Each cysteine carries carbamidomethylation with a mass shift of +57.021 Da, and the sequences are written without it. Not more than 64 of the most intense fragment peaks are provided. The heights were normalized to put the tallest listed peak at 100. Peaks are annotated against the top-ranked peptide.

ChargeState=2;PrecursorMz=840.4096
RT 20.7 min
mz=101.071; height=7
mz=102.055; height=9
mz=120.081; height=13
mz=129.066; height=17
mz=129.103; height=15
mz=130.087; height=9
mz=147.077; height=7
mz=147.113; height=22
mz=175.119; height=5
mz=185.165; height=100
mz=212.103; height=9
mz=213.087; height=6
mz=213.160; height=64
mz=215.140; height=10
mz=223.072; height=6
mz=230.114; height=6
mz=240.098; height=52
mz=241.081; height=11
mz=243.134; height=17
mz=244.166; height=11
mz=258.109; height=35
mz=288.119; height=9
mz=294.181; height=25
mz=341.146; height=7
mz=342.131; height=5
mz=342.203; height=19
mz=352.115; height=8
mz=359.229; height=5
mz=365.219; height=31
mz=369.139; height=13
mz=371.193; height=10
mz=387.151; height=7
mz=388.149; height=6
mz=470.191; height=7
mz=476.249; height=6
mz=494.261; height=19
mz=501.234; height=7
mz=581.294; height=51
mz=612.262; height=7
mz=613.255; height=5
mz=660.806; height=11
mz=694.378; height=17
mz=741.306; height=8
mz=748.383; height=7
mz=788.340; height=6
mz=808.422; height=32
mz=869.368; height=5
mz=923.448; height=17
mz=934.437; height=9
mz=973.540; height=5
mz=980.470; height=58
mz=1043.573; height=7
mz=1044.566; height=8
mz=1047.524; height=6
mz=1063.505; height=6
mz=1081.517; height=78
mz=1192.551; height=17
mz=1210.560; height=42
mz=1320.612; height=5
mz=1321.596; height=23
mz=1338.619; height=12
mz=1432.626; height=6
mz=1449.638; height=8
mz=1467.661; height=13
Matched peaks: 147.113 [y1 +K], 294.181 [y2 +F], 365.219 [y3 +A], 494.261 [y4 +E], 581.294 [y5 +S], 694.378 [y6 +L], 808.422 [y7 +N], 923.448 [y8 +D], 980.470 [y9 +G], 1081.517 [y10 +T], 1210.560 [y11 +E], 1338.619 [y12 +Q], 1467.661 [y13 +E], 213.160 [b2 +VL], 342.203 [b3 +E], 129.103 [y1-18], 130.087 [y1-17], 476.249 [y4-18], 1063.505 [y10-18], 1192.551 [y11-18], 1320.612 [y12-18], 1321.596 [y12-17], 660.806 [y12-18(2+)], 1449.638 [y13-18], 185.165 [a2], 215.140 [internal LE-28], 230.114 [internal EQ-28], 240.098 [internal EQ-18], 243.134 [internal LE], 258.109 [internal EQ], 288.119 [internal ETG], 369.139 [internal EQE-18], 371.193 [internal LEQ], 387.151 [internal EQE], 388.149 [internal TGDN], 101.071 [imm(Q)], 102.055 [imm(E)], 120.081 [imm(F)]
Putative peptide: VLEQETGDNLSEAFK
ID confidence: 0.99
Modifications: none
Theoretical neutral mass: 1678.8050 Da
Error: -0.2 ppm
Share of listed intensity explained: 82%
Bond coverage: 13 of 14
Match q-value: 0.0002
Source protein: Cyclic nucleotide-binding domain-containing protein (VC_0300, Q9KV57)
Position in protein: 538-552
Observed mass: 1678.805 Da
Residues the ladder does not order: V1-L2

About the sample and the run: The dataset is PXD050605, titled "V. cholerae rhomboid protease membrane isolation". Sample origin: Vibrio cholerae O1 biovar El Tor str. N16961. Sample details: strain: N16961; material: membrane fraction; fraction: gel band 10. The digestion used trypsin. Source instrument: Orbitrap Fusion Lumos.